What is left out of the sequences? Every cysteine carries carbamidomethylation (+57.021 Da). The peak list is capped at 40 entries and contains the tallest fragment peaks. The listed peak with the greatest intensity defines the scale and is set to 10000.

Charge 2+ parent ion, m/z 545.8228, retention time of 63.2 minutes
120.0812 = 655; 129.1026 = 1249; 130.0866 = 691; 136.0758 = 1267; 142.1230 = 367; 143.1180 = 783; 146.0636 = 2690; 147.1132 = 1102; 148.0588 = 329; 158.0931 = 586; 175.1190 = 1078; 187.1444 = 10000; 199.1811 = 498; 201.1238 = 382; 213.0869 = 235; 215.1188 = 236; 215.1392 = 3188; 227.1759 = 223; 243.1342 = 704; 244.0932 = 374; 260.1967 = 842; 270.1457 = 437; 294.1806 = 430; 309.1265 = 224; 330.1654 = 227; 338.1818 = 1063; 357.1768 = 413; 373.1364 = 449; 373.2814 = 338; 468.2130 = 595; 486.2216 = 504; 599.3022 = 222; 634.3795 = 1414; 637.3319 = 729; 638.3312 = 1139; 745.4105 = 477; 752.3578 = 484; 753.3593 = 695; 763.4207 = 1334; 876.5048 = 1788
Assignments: y1 (147.1132), y2 (260.1967), y3 (373.2814), y6 (634.3795), y7 (763.4207), y8 (876.5048), b2 (215.1392), y1-H2O (129.1026), y1-NH3 (130.0866), y7-H2O (745.4105), a2 (187.1444), internal LL-CO (199.1811), internal SL (201.1238), internal LL (227.1759), internal LE (243.1342), internal LES (330.1654)
Leading candidate: TLLESSSLLK (secure, 99%)
Modifications: none
Calculated monoisotopic mass: 1089.6281 Da
Error: +2.7 ppm
Intensity explained: 60%
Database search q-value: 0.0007
Protein: Uncharacterized protein (TDE_0585, Q73Q59)
Location: 596-605
Precursor neutral mass: 1089.631 Da

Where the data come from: The analysed material came from Treponema denticola ATCC 35405. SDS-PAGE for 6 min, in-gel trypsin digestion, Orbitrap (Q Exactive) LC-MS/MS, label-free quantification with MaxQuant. Sample conditions: strain: ATCC 35405. Cleaved with trypsin. Recorded with HCD fragmentation (instrument: Q Exactive).